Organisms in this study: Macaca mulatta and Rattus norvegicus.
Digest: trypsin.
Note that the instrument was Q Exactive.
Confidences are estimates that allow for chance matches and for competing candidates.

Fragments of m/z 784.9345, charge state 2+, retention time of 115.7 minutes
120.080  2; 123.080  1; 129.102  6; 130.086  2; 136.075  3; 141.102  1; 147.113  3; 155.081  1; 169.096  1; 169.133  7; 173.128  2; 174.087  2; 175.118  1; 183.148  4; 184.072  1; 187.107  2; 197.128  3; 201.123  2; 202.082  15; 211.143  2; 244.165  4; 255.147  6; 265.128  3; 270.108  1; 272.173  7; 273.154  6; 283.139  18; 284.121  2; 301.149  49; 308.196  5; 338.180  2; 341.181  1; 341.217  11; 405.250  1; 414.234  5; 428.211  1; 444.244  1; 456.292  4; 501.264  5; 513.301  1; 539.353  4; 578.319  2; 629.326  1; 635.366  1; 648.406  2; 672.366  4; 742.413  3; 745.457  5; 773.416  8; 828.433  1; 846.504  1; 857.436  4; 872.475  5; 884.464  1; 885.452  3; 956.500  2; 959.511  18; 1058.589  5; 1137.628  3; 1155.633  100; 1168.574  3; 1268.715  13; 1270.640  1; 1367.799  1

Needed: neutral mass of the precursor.
Result 1567.854 Da; calc: (m/z − 1.00728) × 2.

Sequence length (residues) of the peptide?
The peptide is 15 residues long.

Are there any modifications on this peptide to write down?
No, none to report.

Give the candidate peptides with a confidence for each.
NSVLPVSVTSEALPR
Probability: 99%
Other contenders: none

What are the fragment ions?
{"int SV-H2O": 169.096, "int PV-CO": 169.133, "int VT-CO": 173.128, "a(2)": 174.087, "y(1)": 175.118, "int LP-CO": 183.148, "b(2)-H2O": 184.072, "int SV": 187.107, "int PV": 197.128, "int VT": 201.123, "b(2)": 202.082, "int LP": 211.143, "y(2)-NH3": 255.147, "y(2)": 272.173, "a(3)": 273.154, "b(3)-H2O": 283.139, "b(3)-NH3": 284.121, "b(3)": 301.149, "b(4)": 414.234, "y(4)": 456.292, "y(11)²⁺": 578.319, "y(6)": 672.366, "y(7)": 773.416, "y(8)": 872.475, "y(9)": 959.511, "y(10)": 1058.589, "y(11)-H2O": 1137.628, "y(11)": 1155.633, "y(12)": 1268.715, "y(13)": 1367.799}

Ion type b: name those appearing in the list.
b2, b3 and b4.